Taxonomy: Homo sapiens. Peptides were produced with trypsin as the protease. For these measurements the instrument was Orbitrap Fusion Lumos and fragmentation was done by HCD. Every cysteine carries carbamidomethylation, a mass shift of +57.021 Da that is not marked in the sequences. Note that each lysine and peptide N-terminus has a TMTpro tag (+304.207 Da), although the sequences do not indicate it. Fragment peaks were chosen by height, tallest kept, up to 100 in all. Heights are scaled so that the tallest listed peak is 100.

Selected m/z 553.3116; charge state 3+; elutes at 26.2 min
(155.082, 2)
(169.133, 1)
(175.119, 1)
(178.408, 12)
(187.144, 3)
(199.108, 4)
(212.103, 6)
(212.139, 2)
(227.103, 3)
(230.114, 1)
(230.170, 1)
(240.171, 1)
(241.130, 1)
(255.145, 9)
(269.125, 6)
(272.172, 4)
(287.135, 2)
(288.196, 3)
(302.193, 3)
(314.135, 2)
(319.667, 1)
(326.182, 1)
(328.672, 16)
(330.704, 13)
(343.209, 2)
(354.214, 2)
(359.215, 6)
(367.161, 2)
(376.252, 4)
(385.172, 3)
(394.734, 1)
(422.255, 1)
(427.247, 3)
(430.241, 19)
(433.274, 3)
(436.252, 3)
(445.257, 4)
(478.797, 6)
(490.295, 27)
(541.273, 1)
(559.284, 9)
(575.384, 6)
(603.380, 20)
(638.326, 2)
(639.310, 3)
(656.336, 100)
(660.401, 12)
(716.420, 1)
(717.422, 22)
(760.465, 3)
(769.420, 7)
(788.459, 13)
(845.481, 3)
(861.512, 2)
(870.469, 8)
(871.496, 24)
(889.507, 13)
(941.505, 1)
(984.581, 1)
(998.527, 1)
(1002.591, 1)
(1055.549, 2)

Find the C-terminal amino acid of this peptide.
Arginine, symbol R.

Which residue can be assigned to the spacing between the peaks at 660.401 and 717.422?
Delta = 57.021; match: glycine (G) (residue mass 57.021).

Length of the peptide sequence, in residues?
Peptide length = 15 residues.

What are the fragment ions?
m/z 175.119: y1
m/z 272.172: y2
m/z 343.209: y3
m/z 430.241: y4
m/z 559.284: y5
m/z 656.336: y6
m/z 328.672: y6++
m/z 769.420: y7
m/z 870.469: y8
m/z 941.505: y9
m/z 998.527: y10
m/z 1055.549: y11
m/z 376.252: b1
m/z 433.274: b2
m/z 490.295: b3
m/z 603.380: b4
m/z 660.401: b5
m/z 717.422: b6
m/z 788.459: b7
m/z 889.507: b8
m/z 1002.591: b9
m/z 255.145: y2-NH3
m/z 326.182: y3-NH3
m/z 541.273: y5-H2O
m/z 638.326: y6-H2O
m/z 639.310: y6-NH3
m/z 319.667: y6-H2O++
m/z 871.496: b8-H2O
m/z 984.581: b9-H2O
m/z 575.384: a4
m/z 760.465: a7
m/z 861.512: a8
m/z 199.108: int. PE-CO
m/z 212.103: int. GAT-H2O
m/z 227.103: int. PE
m/z 230.114: int. GAT
m/z 287.135: int. GGAT
m/z 314.135: int. PES
m/z 385.172: int. PESA

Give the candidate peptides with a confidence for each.
AGGIGGATIPESAPR
Confidence: firm
Other contenders: none